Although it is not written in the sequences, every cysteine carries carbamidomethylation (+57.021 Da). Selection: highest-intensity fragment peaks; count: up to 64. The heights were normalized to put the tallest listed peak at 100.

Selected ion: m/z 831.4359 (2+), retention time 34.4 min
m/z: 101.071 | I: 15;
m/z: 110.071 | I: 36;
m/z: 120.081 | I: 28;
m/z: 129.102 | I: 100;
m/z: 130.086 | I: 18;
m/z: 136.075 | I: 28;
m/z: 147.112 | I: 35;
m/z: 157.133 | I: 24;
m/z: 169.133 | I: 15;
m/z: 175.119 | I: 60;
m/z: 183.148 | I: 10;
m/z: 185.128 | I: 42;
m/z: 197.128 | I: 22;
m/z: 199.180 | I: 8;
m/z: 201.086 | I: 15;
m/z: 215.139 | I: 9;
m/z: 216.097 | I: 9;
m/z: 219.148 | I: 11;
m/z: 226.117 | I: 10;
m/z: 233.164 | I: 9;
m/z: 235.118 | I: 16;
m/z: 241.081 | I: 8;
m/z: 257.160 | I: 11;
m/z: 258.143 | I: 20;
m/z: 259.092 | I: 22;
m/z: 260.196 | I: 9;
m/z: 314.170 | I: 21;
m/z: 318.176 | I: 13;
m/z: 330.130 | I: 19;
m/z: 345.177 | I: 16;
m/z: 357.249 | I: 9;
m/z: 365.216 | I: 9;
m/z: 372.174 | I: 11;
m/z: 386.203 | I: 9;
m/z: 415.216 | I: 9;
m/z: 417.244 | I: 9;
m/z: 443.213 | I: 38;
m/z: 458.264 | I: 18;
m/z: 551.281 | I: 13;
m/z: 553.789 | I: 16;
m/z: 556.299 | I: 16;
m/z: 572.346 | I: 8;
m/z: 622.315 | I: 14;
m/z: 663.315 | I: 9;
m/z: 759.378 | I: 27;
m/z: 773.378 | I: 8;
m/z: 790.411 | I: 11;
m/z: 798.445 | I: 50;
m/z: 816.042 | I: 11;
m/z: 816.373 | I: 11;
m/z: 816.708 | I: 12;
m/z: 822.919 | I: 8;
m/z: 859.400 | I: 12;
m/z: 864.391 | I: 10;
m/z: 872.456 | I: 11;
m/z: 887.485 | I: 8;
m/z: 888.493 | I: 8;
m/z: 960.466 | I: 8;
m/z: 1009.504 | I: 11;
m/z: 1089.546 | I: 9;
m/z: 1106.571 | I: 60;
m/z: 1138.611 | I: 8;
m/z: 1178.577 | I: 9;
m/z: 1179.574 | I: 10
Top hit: LAEELPHIHAFEQK
Assignment confidence: secure
Competing matches: none close
Mods: none
Molecular formula: C76H116N20O22
Calculated monoisotopic mass: 1660.8573 Da
Precursor error: -0.0 ppm
Bonds covered: 9 of 13
Protein match: BolA-like protein 2 (BOLA2, Q9H3K6)
Protein's organism: Homo sapiens
Residues whose order the peaks leave open: L1-A2, P6-H7, F11-Q13
Peak identities: 101.071 = immonium Q | 110.071 = immonium H | 120.081 = immonium F | 129.102 = y1-H2O | 130.086 = y1-NH3 | 147.112 = y1 | 157.133 = a2 | 185.128 = b2 | 201.086 = internal-AE | 235.118 = internal-PH | 241.081 = internal-EE-H2O | 257.160 = y2-H2O | 258.143 = y2-NH3 | 259.092 = internal-EE | 314.170 = b3 | 330.130 = internal-AEE | 372.174 = internal-EEL | 386.203 = y3-H2O | 415.216 = a4 | 443.213 = b4 | 551.281 = y4 | 553.789 = y9++ | 556.299 = b5 | 622.315 = y5 | 759.378 = y6 | 790.411 = b7 | 822.919 = p-NH3++ | 872.456 = y7 | 1089.546 = y9-NH3 | 1106.571 = y9

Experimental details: Sampled organism(s): Homo sapiens. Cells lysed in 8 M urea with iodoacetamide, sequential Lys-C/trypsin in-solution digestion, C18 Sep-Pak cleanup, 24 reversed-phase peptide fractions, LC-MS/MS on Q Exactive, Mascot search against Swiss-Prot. Recorded for this sample: run type: fraction series; strain: HCCLM3; material: cells; health: hepatocellular carcinoma; method: Q Exactive, data-dependent LC-MS/MS. Precursors were fragmented using HCD.